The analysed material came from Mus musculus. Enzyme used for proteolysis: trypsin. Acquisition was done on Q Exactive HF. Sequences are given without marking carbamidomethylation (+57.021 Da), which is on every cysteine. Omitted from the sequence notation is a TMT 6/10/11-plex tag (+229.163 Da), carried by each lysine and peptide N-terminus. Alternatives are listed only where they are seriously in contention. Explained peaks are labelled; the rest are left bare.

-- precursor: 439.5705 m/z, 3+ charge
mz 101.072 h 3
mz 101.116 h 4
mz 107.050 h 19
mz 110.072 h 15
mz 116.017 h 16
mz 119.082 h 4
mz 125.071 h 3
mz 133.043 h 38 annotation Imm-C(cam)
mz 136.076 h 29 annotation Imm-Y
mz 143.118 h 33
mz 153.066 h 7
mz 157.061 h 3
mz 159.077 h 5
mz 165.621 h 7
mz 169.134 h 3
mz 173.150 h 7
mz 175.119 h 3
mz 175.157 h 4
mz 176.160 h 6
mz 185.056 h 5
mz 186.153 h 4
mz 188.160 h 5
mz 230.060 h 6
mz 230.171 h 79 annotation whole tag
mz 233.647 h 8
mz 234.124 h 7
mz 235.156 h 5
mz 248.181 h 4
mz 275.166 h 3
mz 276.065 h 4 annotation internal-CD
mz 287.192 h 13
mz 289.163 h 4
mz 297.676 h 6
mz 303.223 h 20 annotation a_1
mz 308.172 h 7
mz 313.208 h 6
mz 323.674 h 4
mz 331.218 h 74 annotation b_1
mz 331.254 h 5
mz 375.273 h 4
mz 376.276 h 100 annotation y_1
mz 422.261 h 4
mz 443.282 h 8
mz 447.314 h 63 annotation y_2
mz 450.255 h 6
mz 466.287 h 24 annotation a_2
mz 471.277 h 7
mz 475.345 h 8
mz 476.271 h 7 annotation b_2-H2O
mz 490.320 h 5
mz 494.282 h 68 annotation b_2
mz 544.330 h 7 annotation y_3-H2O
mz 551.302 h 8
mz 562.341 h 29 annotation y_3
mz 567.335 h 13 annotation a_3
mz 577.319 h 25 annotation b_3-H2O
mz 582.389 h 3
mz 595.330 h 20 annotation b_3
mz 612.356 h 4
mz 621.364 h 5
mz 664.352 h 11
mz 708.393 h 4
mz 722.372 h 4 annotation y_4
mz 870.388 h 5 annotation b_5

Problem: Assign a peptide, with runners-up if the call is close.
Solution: TYTCDAK (almost certain)